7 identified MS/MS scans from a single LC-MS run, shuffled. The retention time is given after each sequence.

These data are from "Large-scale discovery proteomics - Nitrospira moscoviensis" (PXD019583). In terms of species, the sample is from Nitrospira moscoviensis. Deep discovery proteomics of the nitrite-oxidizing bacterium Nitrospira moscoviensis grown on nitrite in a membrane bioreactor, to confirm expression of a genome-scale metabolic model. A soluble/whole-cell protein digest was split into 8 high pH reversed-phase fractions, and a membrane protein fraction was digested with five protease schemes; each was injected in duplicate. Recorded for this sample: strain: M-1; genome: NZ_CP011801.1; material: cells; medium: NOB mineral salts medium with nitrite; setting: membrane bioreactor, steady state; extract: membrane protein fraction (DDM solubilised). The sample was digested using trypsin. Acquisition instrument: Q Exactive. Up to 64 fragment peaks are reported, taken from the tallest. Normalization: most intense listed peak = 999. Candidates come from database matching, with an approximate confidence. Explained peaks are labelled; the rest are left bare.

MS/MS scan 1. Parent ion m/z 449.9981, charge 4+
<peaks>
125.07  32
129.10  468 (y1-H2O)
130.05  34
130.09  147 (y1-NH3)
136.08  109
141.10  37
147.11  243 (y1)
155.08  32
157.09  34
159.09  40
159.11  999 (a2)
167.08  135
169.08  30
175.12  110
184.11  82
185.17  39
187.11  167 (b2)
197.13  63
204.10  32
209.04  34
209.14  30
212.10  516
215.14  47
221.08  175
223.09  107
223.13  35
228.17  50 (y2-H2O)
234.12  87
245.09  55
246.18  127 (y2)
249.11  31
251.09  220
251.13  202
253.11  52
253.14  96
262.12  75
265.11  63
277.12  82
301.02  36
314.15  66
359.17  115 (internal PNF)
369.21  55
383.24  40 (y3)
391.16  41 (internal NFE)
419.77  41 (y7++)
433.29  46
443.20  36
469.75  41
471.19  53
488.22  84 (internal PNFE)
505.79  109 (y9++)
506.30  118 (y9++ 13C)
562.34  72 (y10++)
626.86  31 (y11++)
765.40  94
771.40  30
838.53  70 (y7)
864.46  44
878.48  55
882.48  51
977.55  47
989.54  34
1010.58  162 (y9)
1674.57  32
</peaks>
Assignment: SVPNFEIGDTVRVHVK (prob. 99%)
RT (min): 22.5

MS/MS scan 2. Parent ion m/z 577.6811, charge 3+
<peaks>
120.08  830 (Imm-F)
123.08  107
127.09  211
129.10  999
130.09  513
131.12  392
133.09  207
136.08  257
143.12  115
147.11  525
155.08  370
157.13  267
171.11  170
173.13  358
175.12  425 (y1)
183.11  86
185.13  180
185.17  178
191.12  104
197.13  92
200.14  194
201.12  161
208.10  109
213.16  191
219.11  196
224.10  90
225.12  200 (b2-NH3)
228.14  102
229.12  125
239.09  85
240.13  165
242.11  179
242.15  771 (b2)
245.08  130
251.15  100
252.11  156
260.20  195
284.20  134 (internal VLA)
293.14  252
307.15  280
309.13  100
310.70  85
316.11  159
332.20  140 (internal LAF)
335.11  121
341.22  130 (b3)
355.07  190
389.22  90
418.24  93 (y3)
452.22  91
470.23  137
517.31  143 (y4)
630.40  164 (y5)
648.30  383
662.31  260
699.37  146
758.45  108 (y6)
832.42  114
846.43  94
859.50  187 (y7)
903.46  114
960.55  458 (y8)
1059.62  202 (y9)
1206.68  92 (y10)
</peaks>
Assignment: LQVLAFVTTQLVKDR (prob. 99%)
RT (min): 34.1

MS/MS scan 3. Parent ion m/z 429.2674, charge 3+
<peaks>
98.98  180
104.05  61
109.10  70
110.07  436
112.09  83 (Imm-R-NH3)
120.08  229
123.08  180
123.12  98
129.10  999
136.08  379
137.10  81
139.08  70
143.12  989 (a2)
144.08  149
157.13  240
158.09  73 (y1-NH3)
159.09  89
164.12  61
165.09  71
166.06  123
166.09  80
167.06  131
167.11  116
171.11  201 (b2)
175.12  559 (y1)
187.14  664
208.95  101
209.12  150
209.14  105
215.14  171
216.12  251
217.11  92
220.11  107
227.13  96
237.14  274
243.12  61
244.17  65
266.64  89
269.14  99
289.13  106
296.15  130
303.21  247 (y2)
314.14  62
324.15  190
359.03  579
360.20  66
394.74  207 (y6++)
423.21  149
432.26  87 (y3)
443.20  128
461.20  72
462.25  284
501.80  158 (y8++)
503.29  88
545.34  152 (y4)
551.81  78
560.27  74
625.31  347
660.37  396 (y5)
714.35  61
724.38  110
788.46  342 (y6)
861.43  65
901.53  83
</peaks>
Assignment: GLITIKDIEKR (prob. 99%)
Probable co-eluting peptide: VHWHVYGVMR, charge 3, m/z 428.55; its peaks: b2 = 237.14, b3 = 423.21, y4 = 462.25, b4 = 560.27, y5 = 625.31, y6 = 724.38
RT (min): 18.2

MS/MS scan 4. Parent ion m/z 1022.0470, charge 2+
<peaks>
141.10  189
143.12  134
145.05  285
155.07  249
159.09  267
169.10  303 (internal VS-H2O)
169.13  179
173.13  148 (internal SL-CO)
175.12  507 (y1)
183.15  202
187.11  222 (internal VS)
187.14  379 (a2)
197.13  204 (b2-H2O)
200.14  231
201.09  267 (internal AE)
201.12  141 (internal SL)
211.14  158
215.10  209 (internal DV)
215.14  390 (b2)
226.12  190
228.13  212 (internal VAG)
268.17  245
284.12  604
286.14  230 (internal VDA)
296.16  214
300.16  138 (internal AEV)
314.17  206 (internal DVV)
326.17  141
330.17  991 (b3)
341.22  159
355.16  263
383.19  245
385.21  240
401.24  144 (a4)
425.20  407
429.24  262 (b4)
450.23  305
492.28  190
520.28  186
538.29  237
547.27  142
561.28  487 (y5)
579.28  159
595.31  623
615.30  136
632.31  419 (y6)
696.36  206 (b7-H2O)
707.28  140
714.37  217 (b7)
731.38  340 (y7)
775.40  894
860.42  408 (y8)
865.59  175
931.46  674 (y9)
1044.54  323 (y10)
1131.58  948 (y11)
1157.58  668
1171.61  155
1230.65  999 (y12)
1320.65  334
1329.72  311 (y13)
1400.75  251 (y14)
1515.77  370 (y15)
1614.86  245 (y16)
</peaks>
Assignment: TLDVVDAVVSLAEVAGNQSR (prob. 99%)
Probable co-eluting peptide: QLAELGIYPAVDPLDSTSR, charge 2, m/z 1023.04; its peaks: y4 = 450.23, y7 = 775.40, y11 = 1157.58, y12 = 1320.65
RT (min): 40.3

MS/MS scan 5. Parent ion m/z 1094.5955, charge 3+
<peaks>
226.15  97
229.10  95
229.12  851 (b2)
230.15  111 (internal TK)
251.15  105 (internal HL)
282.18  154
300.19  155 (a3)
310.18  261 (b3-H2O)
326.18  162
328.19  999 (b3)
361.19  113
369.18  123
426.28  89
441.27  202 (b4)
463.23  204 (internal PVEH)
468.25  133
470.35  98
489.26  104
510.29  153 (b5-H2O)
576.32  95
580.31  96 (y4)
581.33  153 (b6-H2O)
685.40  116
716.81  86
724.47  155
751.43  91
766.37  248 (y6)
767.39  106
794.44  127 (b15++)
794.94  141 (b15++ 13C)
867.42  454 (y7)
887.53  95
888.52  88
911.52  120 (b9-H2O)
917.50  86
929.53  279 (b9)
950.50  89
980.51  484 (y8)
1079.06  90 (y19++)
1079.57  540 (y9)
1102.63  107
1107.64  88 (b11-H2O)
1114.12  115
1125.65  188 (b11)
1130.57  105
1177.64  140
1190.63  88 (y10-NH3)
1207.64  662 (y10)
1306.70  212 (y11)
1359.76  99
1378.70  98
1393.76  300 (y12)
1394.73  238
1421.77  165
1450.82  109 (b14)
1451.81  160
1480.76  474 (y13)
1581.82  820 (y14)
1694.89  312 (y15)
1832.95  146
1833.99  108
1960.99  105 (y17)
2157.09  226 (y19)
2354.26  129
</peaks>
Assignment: EVVISATKTPVPVEHLTSSVQVITGEYIER (prob. 99%)
RT (min): 33.6

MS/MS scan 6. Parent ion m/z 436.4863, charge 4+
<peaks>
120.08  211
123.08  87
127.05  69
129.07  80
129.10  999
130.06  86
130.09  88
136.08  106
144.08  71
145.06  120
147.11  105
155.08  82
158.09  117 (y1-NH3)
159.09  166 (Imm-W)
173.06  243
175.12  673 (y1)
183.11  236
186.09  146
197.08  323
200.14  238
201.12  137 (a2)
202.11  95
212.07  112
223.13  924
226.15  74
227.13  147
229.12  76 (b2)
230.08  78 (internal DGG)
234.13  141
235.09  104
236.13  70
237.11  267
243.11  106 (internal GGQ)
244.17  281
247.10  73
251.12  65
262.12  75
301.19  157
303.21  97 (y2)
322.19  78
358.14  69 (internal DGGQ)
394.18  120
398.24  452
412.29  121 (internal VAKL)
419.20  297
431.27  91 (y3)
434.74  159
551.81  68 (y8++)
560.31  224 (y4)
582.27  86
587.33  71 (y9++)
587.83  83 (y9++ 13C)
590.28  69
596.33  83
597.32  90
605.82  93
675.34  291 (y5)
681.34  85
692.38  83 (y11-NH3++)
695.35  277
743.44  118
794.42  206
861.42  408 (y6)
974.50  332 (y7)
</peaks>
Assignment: LDGGQVAKLWDEQKR (prob. 99%)
RT (min): 22.2

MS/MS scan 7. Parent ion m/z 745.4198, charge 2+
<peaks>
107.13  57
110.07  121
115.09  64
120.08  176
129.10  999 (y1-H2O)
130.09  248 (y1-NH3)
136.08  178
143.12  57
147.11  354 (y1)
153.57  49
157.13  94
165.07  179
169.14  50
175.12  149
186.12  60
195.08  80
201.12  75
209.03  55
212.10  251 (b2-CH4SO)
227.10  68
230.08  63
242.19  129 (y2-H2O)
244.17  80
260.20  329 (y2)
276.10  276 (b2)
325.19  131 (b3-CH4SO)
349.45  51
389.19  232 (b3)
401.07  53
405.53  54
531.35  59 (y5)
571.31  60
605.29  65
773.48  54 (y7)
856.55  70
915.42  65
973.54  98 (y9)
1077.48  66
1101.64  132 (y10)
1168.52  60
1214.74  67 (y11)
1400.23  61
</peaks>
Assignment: M[+15.9949]QIKAEEISAIIK (prob. 99%)
RT (min): 21.8